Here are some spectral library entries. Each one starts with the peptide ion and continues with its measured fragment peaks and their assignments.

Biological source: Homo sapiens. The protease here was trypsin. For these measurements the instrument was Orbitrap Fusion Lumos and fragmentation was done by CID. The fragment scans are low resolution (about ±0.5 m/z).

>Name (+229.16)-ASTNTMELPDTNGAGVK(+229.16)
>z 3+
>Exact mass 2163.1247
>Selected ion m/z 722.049
mz RA Annotation
376.3 68 y1
377.3 4 y1 13C
474.0 11
475.4 15 y2
482.8 26
505.4 7
530.5 8 b8-H2O++
532.4 52 y3
533.4 5 y3 13C
535.3 14 y9-H2O++
536.0 16
539.4 33 b8++
544.4 73 y9++
556.3 9
601.0 17 y10++
603.5 15 y4
613.4 6
643.7 5
660.5 18 y5
661.4 6 y5 13C
665.4 5 y11++
684.6 5
686.9 17 b11-H2O++
690.2 26
695.9 17 b11++
701.5 11
704.3 18 b5
705.4 7 b5 13C
706.9 9
710.4 29
712.5 11
713.4 4
750.6 7
751.5 10
752.7 5
772.6 5
774.5 9 y6
779.3 8
781.5 37 b13++ or y13++
798.5 4
801.4 4
808.2 14
813.2 9
817.1 38 b14++
835.5 10 b6
836.6 7
845.6 22 b15++
866.1 6
880.9 4
885.8 4
886.5 10
895.1 84 b16++
945.2 4
946.1 15
964.5 40 b7
965.5 8 b7 13C
990.5 4 y8
1030.2 5
1069.7 7 y9-H2O
1070.6 11 y9-NH3
1077.6 100 b8
1078.6 19 b8 13C
1087.7 38 y9
1088.6 7 y9 13C
//
Assignment confidence: 99%

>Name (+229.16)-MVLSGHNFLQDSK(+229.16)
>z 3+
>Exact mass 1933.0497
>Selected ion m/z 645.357
mz RA Annotation
375.3 3
376.3 22 y1
413.8 8
427.7 14 b6++
463.4 37 y2
464.3 4 y2 13C
470.8 5
475.5 6
484.8 72 b7++
514.4 11
533.7 4
540.9 3 y7++
544.4 23
549.5 9 b8-H2O++
558.4 100 b8++
573.4 4 b3
577.3 4
578.4 36 y3
579.2 5 y3 13C
584.3 6
592.6 17
593.3 4
601.0 14
605.7 3
606.4 10
615.0 58 b9++
616.4 4
618.2 5
623.6 7
627.5 6
630.5 3
633.7 36
634.5 3
636.3 12
639.5 15 precursor-H2O+++
657.7 3
664.9 3
670.4 7
679.0 30 b10++
688.4 4
689.4 8
695.9 4
702.0 4
706.4 56 y4
707.4 7 y4 13C
717.5 11 b5
727.8 7
729.1 21 y11-H2O++
735.2 6
736.5 38 b11++
763.5 5
771.0 5
780.1 7
800.2 5
819.5 31 y5
820.5 6 y5 13C
826.2 4
854.5 12 b6
880.1 5
889.3 7
890.2 6
907.5 4
966.6 13 y6
1080.7 5 y7
//
Assignment confidence: 99%

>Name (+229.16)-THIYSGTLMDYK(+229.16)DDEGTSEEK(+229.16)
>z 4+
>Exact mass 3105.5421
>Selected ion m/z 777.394
mz RA Annotation
372.9 15 b4++
376.3 35 y1
468.3 17 b2
486.3 63
487.0 43
495.4 36 b7++
505.4 75 y2
506.4 17 y2 13C
538.1 12
543.0 76
552.0 51 b8++
581.4 21 b3
617.6 32 b9++
618.2 10
624.0 26
634.4 50 y3
635.4 16 y3 13C
662.2 10
675.1 71 b10++
700.7 33
721.5 50 y4
722.5 16 y4 13C
737.6 14
742.3 10
743.9 100
746.0 14
756.2 24
757.2 26
759.9 13
761.2 13
762.3 36
764.3 19
768.7 81
790.4 45
796.4 33 b17+++
798.6 23 y10++
813.4 37
819.4 43
825.5 30 b18+++
856.5 15
862.4 80
868.5 87 b19+++
871.4 11
879.7 38 y6
880.6 39
905.6 17
911.5 76 b20+++
928.8 22
935.3 18 b12++
937.7 67 y12++
938.5 19
993.0 10
994.3 30
1002.9 49 y13++
1003.6 91
1050.4 14 b14++
1059.9 29 y14++
1114.9 30 b15++
1115.6 12
1143.6 22
1173.5 13
1182.5 24 y17++
1184.9 12 b17-H2O++
1194.2 27
//
Assignment confidence: 99%

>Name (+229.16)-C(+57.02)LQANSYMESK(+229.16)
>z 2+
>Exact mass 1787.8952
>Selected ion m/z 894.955
mz RA Annotation
362.2 30 a1
376.3 54 y1
377.4 16 y1 13C
390.2 57 b1
391.1 13 b1 13C
463.3 74 y2
464.3 19 y2 13C
475.3 13 a2
503.4 31 b2
504.4 13 b2 13C
592.4 32 y3
593.4 16 y3 13C
603.4 12 a3
631.4 67 b3
632.4 42
666.4 14
684.4 20 b4-H2O
702.4 41 b4
703.5 26
723.5 41 y4
724.5 21 y4 13C
795.5 20
816.5 46 b5
817.5 50
841.6 14
850.0 32
851.2 75
859.6 18
863.6 13
874.4 25
877.6 74
878.4 14
886.4 54
887.0 100
973.6 33 y6
974.5 30
1049.5 13 b7-NH3
1066.6 20 b7
1067.5 27
1070.6 14 y7-NH3
1087.6 49 y7
1088.6 82
1158.6 41 y8
1159.6 80
1197.7 12
1198.7 36
1269.6 15 y9-NH3
1270.6 21
1286.7 19 y9
1287.7 65
1326.6 22 b9
1327.7 79
1399.7 16 y10
1400.7 61
1414.6 31
1432.8 17
1560.8 48
1614.7 20
1615.7 14
1631.8 82
1632.8 83
1633.8 34
1634.8 66
1635.8 56
//
Assignment confidence: 99%

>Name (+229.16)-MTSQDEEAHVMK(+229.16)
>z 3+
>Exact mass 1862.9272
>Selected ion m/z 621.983
mz RA Annotation
209.1 2
230.2 1
237.2 1
308.2 1
361.2 1 b1
372.3 9 y4++
376.3 7 y1
407.9 5 y5++
445.3 1
461.3 2
463.3 2
472.3 2 y6++
506.4 2
507.4 46 y2
508.4 3 y2 13C
526.0 2
527.9 4 y7-H2O++
536.9 9 y7++
549.4 1
561.3 1
568.5 100
589.7 3
590.3 4
592.9 1
597.9 3
600.6 4
602.1 2
604.2 3
605.2 2
606.5 29 y3
607.6 3 y3 13C
610.1 3
613.1 3
616.1 4 precursor-H2O+++
629.9 22 b9++
665.4 3
677.4 3 b4
679.4 21 b10++
691.3 1
743.5 7 y4
744.9 4 b11++
752.4 2
792.4 12 b5
793.4 1 b5 13C
814.5 1
818.0 2
853.7 6
854.7 3
855.6 2
921.5 5 b6
1050.5 9 b7
1051.6 2 b7 13C
1121.6 21 b8
1122.6 3 b8 13C
//
Assignment confidence: 99%